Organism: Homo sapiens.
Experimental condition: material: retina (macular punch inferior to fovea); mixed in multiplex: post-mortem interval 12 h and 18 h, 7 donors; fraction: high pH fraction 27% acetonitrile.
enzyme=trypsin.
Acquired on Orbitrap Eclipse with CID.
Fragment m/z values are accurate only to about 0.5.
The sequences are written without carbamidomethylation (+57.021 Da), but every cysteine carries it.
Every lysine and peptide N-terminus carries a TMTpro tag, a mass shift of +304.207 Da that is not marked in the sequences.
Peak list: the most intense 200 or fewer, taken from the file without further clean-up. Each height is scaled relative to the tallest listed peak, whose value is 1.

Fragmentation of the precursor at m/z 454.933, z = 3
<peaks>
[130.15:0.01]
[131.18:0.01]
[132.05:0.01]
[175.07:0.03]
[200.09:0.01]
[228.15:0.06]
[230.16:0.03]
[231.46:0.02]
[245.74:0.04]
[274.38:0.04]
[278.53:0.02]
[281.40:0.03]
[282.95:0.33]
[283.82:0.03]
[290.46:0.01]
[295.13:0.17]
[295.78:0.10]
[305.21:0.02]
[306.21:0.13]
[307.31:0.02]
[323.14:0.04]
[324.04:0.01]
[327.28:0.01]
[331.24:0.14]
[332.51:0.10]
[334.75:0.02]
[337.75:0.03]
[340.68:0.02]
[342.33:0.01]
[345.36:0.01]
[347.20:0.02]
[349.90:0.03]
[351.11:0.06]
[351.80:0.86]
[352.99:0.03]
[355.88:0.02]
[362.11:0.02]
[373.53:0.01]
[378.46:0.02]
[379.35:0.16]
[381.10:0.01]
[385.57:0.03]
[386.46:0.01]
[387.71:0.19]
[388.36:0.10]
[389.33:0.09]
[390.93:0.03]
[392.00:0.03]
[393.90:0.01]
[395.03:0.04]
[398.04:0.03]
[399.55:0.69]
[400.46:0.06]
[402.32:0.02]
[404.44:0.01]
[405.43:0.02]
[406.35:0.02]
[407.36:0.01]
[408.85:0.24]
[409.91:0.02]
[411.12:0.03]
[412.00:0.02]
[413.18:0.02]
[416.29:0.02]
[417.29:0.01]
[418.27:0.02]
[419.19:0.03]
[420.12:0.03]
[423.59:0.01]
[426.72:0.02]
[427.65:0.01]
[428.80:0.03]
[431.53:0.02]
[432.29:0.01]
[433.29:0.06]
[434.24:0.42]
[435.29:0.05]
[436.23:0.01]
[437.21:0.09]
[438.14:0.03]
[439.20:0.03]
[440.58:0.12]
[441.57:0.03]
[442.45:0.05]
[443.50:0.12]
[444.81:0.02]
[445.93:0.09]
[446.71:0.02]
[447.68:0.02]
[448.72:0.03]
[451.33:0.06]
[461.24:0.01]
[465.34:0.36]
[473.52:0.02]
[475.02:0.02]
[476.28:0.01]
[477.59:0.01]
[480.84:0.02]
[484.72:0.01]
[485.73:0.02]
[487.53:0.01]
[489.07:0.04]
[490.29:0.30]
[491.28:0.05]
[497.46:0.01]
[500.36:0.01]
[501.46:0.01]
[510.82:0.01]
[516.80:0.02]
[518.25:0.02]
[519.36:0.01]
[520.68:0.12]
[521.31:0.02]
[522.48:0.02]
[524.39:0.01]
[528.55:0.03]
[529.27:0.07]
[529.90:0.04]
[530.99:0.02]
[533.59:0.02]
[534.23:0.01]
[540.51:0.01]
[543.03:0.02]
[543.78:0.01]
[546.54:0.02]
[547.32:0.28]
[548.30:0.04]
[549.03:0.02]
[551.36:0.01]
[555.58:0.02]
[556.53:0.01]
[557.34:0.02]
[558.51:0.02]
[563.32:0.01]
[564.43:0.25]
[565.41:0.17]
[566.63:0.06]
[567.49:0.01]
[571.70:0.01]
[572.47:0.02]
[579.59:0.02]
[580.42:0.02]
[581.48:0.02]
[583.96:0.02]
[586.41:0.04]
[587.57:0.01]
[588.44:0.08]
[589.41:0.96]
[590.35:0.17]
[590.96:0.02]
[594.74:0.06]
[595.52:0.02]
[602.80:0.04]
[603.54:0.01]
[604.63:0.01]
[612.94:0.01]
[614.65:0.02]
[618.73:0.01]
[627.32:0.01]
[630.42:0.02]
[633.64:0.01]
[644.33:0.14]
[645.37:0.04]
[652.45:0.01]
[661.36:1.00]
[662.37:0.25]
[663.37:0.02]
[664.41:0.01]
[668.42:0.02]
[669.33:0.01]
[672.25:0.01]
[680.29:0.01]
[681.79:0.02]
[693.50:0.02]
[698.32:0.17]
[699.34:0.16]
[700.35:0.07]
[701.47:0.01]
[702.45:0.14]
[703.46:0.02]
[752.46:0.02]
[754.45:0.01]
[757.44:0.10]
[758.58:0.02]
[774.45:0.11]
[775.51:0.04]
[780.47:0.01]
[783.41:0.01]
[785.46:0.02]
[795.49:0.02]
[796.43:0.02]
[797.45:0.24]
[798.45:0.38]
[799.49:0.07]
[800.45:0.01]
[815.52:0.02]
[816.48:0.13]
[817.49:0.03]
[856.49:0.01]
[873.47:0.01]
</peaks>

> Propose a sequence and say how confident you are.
{"GQVLNIQMR": "very high, 99%"}

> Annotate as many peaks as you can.
175.07: y1, 306.21: y2, 434.24: y3, 547.32: y4, 661.36: y5, 331.24: y5^2+, 774.45: y6, 387.71: y6^2+, 437.21: y7^2+, 490.29: b2, 589.41: b3, 702.45: b4, 351.80: b4^2+, 816.48: b5, 408.85: b5^2+, 465.34: b6^2+, 644.33: y5-17, 757.44: y6-17, 798.45: b5-18, 435.29: y3 isotope, 491.28: b2 isotope, 548.30: y4 isotope, 590.35: b3 isotope, 645.37: y5-17 isotope, 662.37: y5 isotope, 703.46: b4 isotope, 758.58: y6-17 isotope, 775.51: y6 isotope, 817.49: b5 isotope

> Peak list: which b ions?
b2, b3, b4, b5 and b6.